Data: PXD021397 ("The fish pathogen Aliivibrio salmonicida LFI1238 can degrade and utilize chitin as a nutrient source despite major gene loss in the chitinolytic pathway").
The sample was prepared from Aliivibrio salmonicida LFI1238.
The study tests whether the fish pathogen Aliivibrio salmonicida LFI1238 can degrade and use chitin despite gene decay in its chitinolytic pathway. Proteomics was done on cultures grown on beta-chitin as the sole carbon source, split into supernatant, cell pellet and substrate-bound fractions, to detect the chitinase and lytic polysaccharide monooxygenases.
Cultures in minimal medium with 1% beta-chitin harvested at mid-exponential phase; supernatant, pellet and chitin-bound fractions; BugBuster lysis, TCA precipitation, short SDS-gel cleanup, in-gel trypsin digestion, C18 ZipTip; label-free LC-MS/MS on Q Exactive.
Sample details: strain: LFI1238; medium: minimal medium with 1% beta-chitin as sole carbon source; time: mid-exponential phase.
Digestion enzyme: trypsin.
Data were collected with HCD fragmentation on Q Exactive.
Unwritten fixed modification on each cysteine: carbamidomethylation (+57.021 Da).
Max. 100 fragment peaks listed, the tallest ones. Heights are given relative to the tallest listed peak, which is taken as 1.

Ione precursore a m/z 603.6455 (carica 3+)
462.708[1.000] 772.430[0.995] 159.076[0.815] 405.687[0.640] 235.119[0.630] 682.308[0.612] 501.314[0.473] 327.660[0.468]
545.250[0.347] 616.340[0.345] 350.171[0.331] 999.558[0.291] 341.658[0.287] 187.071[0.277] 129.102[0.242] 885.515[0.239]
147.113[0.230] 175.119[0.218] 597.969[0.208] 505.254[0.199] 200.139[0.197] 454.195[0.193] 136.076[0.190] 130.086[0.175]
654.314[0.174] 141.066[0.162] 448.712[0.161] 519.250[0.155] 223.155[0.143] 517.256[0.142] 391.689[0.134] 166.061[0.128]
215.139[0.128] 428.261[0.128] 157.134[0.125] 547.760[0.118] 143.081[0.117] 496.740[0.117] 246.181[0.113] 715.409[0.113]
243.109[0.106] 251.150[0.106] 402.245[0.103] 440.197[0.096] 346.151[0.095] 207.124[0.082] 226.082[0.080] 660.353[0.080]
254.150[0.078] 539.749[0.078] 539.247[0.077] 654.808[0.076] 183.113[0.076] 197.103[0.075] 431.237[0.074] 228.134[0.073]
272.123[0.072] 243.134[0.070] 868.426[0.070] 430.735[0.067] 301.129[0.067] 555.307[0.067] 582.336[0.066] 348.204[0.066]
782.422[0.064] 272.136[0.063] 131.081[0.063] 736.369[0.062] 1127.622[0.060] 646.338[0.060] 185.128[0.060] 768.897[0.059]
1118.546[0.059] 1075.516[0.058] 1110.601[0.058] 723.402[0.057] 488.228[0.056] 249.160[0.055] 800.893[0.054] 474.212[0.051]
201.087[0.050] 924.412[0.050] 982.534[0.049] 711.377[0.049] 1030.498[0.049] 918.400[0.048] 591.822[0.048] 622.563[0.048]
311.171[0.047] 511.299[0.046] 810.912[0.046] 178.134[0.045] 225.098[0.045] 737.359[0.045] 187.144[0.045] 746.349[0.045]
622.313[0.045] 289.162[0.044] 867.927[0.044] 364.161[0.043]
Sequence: GREMAHQNIGVDVLNR
Probability correct: 0.99
PTMs: none
Precursor mass error: +1.9 ppm
Protein: Translation initiation factor IF-3 (infC, B6EN33)
Protein positions: 136-151
Organism: Aliivibrio salmonicida
Measured neutral mass: 1807.915 Da
Peak labels:
462.708 b8(2+)
772.430 y7
405.687 b7(2+)
682.308 b6
501.314 y4
545.250 b5
616.340 y5
999.558 y9
341.658 b6(2+)
885.515 y8
175.119 y1
597.969 parent-NH3(3+)
200.139 internal-NI-CO
454.195 b8-NH3(2+)
654.314 a6
519.250 b9(2+)
517.256 a5
547.760 b10(2+)
715.409 y6
243.109 internal-QN
402.245 y3
539.749 b10-NH3(2+) iso1
539.247 b10-NH3(2+)
654.808 b12(2+)
197.103 b2-NH3
228.134 internal-NI
272.123 internal-GVD
555.307 y10-H2O(2+)
272.136 y2-NH3
1127.622 y10
488.228 internal-REMA
474.212 b4
924.412 b8
982.534 y9-NH3
289.162 y2